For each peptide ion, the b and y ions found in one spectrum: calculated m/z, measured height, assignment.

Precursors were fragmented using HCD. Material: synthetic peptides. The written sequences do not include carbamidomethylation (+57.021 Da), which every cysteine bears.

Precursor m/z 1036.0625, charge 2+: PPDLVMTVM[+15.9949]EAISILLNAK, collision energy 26
310.140 179 b3
332.193 504 y3
445.277 316 y4
522.292 999 b5
558.361 611 y5
653.333 816 b6
754.380 326 b7
758.477 267 y7
853.449 300 b8
1129.527 241 b10
1313.648 309 b12
1418.792 292 y13
1549.833 281 y14

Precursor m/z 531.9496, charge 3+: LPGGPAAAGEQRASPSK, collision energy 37
147.113 633 y1
211.144 197 b2
234.145 133 y2
325.187 104 b4
331.198 385 y3
387.217 110 y7++
418.230 185 y4
480.249 88 y9++
515.767 345 y10++
551.286 339 y11++
586.805 205 y12++
635.331 690 y13++
663.842 579 y14++
692.352 999 y15++
740.879 230 y16++
773.426 142 y7
902.469 75 y8
959.490 568 y9
1030.528 485 y10
1101.565 282 y11
1172.602 121 y12

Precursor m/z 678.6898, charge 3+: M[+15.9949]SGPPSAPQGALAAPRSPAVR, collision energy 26
175.119 16 y1
235.075 445 b2
292.096 129 b3
389.149 39 b4
427.254 15 y8++
462.772 16 y9++
573.234 23 b6
583.344 34 y12++
644.271 73 b7
647.373 26 y13++
695.899 999 y14++
731.418 251 y15++
774.934 222 y16++
823.460 859 y17++
871.987 840 y18++
900.497 447 y19++
944.013 119 y20++

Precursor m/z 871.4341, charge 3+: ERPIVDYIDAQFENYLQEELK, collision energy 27
147.113 607 y1
260.197 343 y2
286.151 182 b2
437.227 352 b7++
518.282 462 y4
551.282 919 b9++
586.801 400 b10++
646.341 477 y5
710.383 854 b6
724.364 348 b12++
759.425 635 y6
873.446 852 b7
922.488 630 y7
986.531 776 b8
1036.531 945 y8
1101.557 770 b9
1165.573 763 y9
1172.595 720 b10
1300.653 624 b11
1312.642 999 y10

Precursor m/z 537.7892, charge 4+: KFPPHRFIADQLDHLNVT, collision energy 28
110.071 36 immonium H
120.066 682 y1
219.134 43 y2
276.171 150 b2
373.223 10 b3
403.889 25 b10+++
446.575 18 b11+++
512.298 27 b8++
514.607 14 y13+++
568.299 167 b14+++
605.330 84 b10++
605.993 125 b15+++
624.995 14 y16+++
644.008 999 b16+++
669.359 64 b11++
677.030 153 b17+++
771.407 50 y13++
783.415 57 b13++
851.944 71 b14++
965.508 24 b16++

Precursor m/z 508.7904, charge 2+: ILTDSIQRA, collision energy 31
227.175 222 b2
246.156 41 y2
374.215 34 y3
443.250 78 b4
487.299 55 y4
574.331 304 y5
689.358 217 y6
790.405 999 y7
903.489 234 y8

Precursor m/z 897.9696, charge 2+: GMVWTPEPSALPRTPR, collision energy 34
175.119 526 y1
189.069 354 b2
272.172 210 y2
288.138 619 b3
474.217 180 b4
497.793 999 y9++
575.265 148 b5
610.841 543 y11++
626.373 181 y5
661.365 142 y12++
754.404 216 y13++
803.939 143 y14++
994.579 372 y9
1220.675 612 y11

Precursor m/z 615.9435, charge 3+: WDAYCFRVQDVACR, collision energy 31
175.119 48 y1
302.114 153 b2
335.150 16 y2
373.151 66 b3
406.187 34 y3
502.259 50 y8++
505.255 218 y4
575.793 172 y9++
620.282 52 y5
655.808 470 y10++
737.340 605 y11++
748.341 38 y6
772.858 999 y12++
830.372 973 y13++
847.409 38 y7

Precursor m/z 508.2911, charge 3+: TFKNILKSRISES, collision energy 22
106.050 299 y1
235.092 37 y2
249.123 175 b2
359.218 28 b6++
403.722 67 y7++
423.266 44 b7++
460.264 72 y8++
516.806 33 y9++
544.832 46 b9++
573.828 144 y10++
601.374 46 b10++
604.345 175 b5
637.875 999 y11++
644.890 79 b11++
678.342 199 y6
709.412 298 b12++
711.409 243 y12++
717.429 69 b6
806.437 231 y7

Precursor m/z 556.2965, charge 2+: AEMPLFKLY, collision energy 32
182.081 143 y1
201.087 999 b2
295.165 49 y2
332.127 42 b3
390.736 549 y6++
423.260 178 y3
429.180 19 b4
456.257 96 y7++
542.264 15 b5
570.329 199 y4
683.413 102 y5
689.333 23 b6
780.465 586 y6
817.428 5 b7
911.506 88 y7
930.512 38 b8

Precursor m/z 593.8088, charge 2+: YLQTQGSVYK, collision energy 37
147.113 478 y1
277.153 460 y5++
277.155 460 b2
310.176 999 y2
391.706 13 y7++
405.213 110 b3
409.245 292 y3
455.735 7 y8++
496.277 235 y4
506.261 24 b4
553.298 795 y5
634.320 11 b5
681.357 295 y6
691.341 6 b6
782.404 923 y7
910.463 430 y8
1023.547 133 y9

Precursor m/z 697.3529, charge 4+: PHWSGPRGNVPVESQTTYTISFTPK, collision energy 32
147.113 234 y1
235.119 823 b2
244.166 645 y2
345.213 209 y3
395.869 89 b11+++
421.198 58 b3
492.282 106 y4
495.239 152 b9++
500.916 81 b14+++
508.230 65 b4
544.773 999 b10++
579.314 456 y5
593.299 230 b11++
642.833 614 b12++
643.835 169 y11++
692.398 370 y6
707.355 694 b13++
750.871 165 b14++
751.872 70 y13++
760.394 121 y21+++
793.445 679 y7
801.406 84 y14++
814.900 247 b15++
818.406 59 b7
848.415 100 b23+++
851.431 82 y23+++
915.948 107 b17++
956.509 515 y8
989.470 92 b9
1057.556 352 y9
1088.538 274 b10
1158.604 221 y10
1286.663 63 y11

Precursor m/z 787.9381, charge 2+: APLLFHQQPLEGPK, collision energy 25
169.097 121 b2
244.166 179 y2
282.181 335 b3
301.187 659 y3
395.265 415 b4
430.230 112 y4
517.275 334 y9++
542.334 419 b5
590.809 307 y10++
640.366 696 y6
647.351 819 y11++
679.393 409 b6
703.893 291 y12++
752.420 659 y13++
768.425 306 y7
807.451 318 b7
896.484 619 y8
935.510 440 b8
1032.562 75 b9
1033.542 999 y9
1145.647 98 b10
1180.611 891 y10
1274.689 505 b11
1293.695 208 y11
1331.711 90 b12
1406.779 201 y12

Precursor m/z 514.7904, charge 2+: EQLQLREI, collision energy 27
132.102 73 y1
258.108 297 b2
261.145 22 y2
329.698 36 y5++
371.193 44 b3
384.722 7 b6++
386.240 119 y6++
417.246 536 y3
449.243 9 b7++
450.269 21 y7++
499.251 15 b4
530.330 855 y4
658.388 887 y5
768.436 38 b6
771.472 999 y6
897.479 22 b7
899.531 12 y7